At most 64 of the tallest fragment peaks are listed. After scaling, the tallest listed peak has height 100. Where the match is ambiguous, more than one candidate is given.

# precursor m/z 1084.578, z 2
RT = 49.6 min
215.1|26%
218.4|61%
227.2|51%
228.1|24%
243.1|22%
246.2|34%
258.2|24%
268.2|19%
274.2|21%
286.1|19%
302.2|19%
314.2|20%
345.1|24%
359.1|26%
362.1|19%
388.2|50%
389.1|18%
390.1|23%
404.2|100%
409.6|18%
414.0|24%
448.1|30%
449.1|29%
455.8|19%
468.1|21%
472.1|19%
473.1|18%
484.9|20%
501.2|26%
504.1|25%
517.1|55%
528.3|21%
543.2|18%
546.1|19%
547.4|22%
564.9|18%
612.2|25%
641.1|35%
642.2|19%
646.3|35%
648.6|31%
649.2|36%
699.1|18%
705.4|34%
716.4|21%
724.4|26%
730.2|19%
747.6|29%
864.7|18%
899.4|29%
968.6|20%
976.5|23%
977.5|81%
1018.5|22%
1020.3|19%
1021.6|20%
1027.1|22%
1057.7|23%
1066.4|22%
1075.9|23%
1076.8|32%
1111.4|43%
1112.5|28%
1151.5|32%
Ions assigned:
- y2, 218.4
- y4, 404.2
- y5, 517.1
- y6, 646.3
- y10, 1057.7
- b2, 274.2
- b3, 388.2
- b4, 501.2
- b7, 899.4
- b9, 1111.4
- b12 2+, 705.4
- a2, 246.2
- a8, 968.6
- b3 isotope, 389.1
- b9 isotope, 1112.5
Best hit: C(+57.02)LNLLERPDQGLIEIGEAK
ID confidence: 99%
Modifications: carbamidomethylation on C1 | Molecular formula: C93H158N26O31S | Monoisotopic mass: 2167.1307 Da | Species: Bacillus subtilis | Neutral mass: 2167.141 Da

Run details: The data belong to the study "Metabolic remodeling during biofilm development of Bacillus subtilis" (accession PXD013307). Material from Bacillus subtilis subsp. subtilis NCIB 3610 = ATCC 6051 = DSM 10 was analysed. Sample conditions: strain: NCIB 3610; material: pellicle biofilm cells; time: 32 h. The peptides come from proteins digested with trypsin. These are HCD spectra. The fragment scans are low resolution (about ±0.5 m/z).